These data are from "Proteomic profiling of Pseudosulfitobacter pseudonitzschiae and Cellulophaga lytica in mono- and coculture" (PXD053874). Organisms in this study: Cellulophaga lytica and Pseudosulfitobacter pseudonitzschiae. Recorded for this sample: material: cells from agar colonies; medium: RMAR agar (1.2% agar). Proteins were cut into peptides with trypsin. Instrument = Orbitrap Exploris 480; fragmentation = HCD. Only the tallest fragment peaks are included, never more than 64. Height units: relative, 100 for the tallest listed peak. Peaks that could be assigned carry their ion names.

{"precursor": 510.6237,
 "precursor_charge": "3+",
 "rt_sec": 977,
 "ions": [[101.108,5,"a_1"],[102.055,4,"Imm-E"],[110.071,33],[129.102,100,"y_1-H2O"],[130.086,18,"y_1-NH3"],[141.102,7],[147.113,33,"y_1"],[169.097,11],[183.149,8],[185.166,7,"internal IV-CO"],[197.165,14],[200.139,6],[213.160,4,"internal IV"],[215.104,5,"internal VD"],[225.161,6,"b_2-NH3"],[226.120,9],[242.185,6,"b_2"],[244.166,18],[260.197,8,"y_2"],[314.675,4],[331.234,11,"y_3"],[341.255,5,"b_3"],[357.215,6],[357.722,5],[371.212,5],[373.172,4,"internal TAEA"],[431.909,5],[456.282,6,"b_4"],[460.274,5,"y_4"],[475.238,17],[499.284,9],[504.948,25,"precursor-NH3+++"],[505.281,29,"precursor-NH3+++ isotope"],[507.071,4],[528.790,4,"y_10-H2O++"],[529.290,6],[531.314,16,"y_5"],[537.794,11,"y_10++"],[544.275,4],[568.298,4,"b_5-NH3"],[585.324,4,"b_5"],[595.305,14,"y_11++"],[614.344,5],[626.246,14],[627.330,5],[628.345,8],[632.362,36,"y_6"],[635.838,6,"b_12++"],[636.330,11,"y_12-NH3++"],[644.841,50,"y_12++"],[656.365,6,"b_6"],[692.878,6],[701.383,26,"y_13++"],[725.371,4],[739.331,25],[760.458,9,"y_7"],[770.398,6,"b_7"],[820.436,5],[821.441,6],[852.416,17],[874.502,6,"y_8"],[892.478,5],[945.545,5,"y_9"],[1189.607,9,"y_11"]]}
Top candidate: KIVDEANKTAEALK (very high, 99%)
Mods: none | Monoisotopic mass: 1528.8461 Da | Explained intensity: 65% | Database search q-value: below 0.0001 | From protein: Large ribosomal subunit protein bL9 (rplI, F0RHN5) | Location: 60-73 | Neutral mass: 1528.849 Da | Stretches of unproven order: none